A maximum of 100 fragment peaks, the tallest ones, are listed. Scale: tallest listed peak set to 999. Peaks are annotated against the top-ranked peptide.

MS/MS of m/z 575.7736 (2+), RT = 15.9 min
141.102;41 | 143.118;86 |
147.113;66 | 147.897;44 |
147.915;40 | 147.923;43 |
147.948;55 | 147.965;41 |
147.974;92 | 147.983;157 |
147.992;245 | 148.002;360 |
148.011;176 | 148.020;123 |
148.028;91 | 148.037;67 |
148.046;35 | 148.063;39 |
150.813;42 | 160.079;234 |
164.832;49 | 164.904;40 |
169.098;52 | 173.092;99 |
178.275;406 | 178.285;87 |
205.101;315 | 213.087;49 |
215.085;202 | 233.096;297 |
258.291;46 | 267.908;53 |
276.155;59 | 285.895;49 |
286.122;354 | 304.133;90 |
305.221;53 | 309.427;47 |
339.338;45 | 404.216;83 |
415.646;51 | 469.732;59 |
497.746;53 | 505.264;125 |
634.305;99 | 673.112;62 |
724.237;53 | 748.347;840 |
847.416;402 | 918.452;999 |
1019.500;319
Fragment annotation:
  147.113 y1
  276.155 y2
  404.216 y3
  505.264 y4
  634.305 y5
  748.347 y6
  847.416 y7
  918.452 y8
  1019.500 y9
  233.096 b2
  304.133 b3
  215.085 b2-H2O
  286.122 b3-H2O
  205.101 a2
  173.092 internal TA
Possible identities:
1) MTAVNETQEK (confidence 0.99)
Elemental formula: C46H79N13O19S
Error: -0.8 ppm
Explained intensity: 57%
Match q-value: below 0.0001
Protein: Centromere-associated protein E (CENPE, Q02224)
Species: Homo sapiens

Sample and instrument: The study's record names Homo sapiens and Mus musculus. Conditions of this sample: genotype: JMJD5 wild type. Digestion enzyme: trypsin. Instrument = Orbitrap Fusion Lumos; fragmentation = HCD.